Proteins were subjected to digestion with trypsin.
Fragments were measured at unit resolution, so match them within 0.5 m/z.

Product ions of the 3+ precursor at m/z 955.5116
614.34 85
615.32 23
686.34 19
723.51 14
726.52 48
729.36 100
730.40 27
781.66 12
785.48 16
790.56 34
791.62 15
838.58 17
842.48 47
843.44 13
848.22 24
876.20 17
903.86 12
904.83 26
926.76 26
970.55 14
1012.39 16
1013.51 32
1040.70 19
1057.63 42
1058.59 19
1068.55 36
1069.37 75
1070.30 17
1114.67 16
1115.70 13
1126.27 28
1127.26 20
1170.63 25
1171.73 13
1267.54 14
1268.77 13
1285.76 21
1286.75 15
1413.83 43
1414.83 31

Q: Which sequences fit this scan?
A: AAMEALVVEVTK[Carbamyl]QPAIISQLDPVNER, 0.90

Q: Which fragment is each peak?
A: y5 = 614.34, y6 = 729.36, y7 = 842.48, y8 = 970.55, y9 = 1057.63, y10 = 1170.63, y13^2 = 726.52, y14^2 = 790.56, y15^2 = 876.20, y16^2 = 926.76, y18^2 = 1040.70, b7 = 686.34, b8 = 785.48, b10 = 1013.51, b11 = 1114.67, b12 = 1285.76, b13 = 1413.83, b16^2 = 848.22, b17^2 = 904.83, b19^2 = 1012.39, b20^2 = 1068.55, b21^2 = 1126.27, y5+i = 615.32, y6+i = 730.40, y7+i = 843.44, y9+i = 1058.59, b11+i = 1115.70, y10+i = 1171.73, b12+i = 1286.75, b13+i = 1414.83